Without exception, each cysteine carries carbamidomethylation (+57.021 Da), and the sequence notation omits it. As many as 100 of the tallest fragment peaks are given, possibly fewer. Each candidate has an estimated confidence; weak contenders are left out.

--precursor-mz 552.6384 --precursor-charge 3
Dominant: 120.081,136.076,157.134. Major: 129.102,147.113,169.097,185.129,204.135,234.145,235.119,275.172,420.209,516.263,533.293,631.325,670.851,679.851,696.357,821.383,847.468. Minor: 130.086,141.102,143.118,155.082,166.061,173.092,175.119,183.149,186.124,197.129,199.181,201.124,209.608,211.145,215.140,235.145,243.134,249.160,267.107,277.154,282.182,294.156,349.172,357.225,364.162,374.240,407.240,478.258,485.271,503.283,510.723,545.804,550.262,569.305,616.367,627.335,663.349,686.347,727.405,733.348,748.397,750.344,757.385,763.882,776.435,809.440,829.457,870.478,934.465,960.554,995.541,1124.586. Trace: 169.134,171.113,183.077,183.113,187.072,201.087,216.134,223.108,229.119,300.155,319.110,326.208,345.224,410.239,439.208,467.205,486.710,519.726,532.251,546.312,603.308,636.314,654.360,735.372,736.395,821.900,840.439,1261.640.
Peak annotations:
mz,ion
129.102,y1-H2O
130.086,y1-NH3
136.076,imm. Y
147.113,y1
157.134,a2
183.149,int LP-CO
185.129,b2
187.072,int AD
211.145,int LP
216.134,y2-H2O
234.145,y2
235.119,int PH
249.160,int LY-CO
267.107,int HE
277.154,int LY
300.155,int LAD
349.172,y3
364.162,int PHE
420.209,y4
516.263,y5-NH3
533.293,y5
550.262,int PHESV
631.325,y11++
663.349,int PHESVL
670.851,y12-H2O++
679.851,y12++
696.357,y6
736.395,y13++
748.397,b7
809.440,y7
829.457,b8-H2O
847.468,b8
960.554,b9
995.541,y9
1124.586,y10
1261.640,y11
Match: ALLPHESVLYLADSK - 99%
Formula: C76H122N18O23; Calculated mass: 1654.8930 Da; Precursor mass error: +0.2 ppm; Bond coverage: 13 of 14; Organism: Cupriavidus necator; Observed mass: 1654.893 Da

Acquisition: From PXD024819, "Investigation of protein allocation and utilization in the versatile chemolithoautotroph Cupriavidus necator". Organism: Cupriavidus necator H16. Recorded for this sample: strain: H16 (DSM 428); genome: GCA_000009285.2; material: whole cells; setting: chemostat steady state; medium: minimal medium, ammonium limitation (fructose carbon source); dilution rate: 0.25 per hour. Proteolytic enzyme: trypsin. Instrument: Q Exactive HF, HCD.